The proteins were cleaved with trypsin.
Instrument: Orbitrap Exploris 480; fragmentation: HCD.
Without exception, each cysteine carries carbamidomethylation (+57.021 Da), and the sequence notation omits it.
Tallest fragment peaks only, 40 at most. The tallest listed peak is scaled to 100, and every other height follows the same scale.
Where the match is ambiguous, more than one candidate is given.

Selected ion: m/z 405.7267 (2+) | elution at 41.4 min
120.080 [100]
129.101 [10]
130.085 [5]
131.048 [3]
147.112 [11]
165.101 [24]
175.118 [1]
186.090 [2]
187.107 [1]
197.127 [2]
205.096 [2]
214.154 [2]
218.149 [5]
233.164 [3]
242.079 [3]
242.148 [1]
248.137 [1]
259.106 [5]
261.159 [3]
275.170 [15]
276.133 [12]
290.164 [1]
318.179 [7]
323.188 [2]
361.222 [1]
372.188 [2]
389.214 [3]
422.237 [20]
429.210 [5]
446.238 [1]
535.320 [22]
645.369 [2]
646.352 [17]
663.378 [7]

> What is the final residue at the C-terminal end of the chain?
That is lysine (K).

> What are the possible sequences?
1. FQIFGAK	99%

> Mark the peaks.
147.11 y1 | 218.15 y2 | 275.17 y3 | 422.24 y4 | 535.32 y5 | 663.38 y6 | 276.13 b2 | 389.21 b3 | 129.10 y1-H2O | 130.09 y1-NH3 | 646.35 y6-NH3 | 259.11 b2-NH3 | 372.19 b3-NH3 | 248.14 a2 | 361.22 a3 | 205.10 internal FG | 214.15 internal QI-CO | 233.16 internal IF-CO | 242.15 internal QI | 261.16 internal IF | 318.18 internal IFG | 446.24 internal QIFG | 120.08 imm(F)

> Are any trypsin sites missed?
No missed sites.

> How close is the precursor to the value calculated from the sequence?
Calc. m/z 405.7291, error -5.8 ppm.

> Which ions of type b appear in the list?
b2 and b3.